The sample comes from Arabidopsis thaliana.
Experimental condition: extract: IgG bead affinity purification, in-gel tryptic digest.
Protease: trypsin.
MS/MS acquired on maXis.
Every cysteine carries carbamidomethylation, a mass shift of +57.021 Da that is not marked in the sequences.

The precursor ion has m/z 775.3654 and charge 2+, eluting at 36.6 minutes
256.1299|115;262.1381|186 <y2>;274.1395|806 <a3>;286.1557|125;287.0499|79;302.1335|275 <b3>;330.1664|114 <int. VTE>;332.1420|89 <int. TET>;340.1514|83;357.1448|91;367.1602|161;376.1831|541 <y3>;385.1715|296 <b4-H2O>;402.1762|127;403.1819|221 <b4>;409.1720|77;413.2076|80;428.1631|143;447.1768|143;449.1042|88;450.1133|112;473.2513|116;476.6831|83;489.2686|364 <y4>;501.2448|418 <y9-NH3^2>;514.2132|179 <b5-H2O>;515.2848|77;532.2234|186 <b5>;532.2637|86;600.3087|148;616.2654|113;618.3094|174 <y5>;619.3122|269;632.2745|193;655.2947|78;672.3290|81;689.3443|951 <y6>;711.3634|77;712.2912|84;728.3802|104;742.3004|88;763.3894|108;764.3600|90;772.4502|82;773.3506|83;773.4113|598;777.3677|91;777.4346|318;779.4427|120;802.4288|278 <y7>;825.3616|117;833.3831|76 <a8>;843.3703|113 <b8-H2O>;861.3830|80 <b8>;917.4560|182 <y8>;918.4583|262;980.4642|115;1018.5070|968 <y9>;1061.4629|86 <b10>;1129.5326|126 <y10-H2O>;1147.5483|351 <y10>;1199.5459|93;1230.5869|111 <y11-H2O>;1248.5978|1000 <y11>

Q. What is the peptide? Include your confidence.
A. SN(+0.98)VTETDIAEINDK (highly likely)

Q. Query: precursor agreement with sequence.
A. theoretical_mz=775.3650; error=+0.5 ppm.

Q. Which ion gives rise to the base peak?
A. m/z 1248.5978 represents y11, namely the last 11 residues (TETDIAEINDK), charge 1+.

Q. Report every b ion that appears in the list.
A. b3, b4, b5, b8 and b10.

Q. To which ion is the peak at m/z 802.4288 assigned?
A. The peak at m/z 802.4288 belongs to y7, i.e. the last 7 residues (IAEINDK), charge 1+.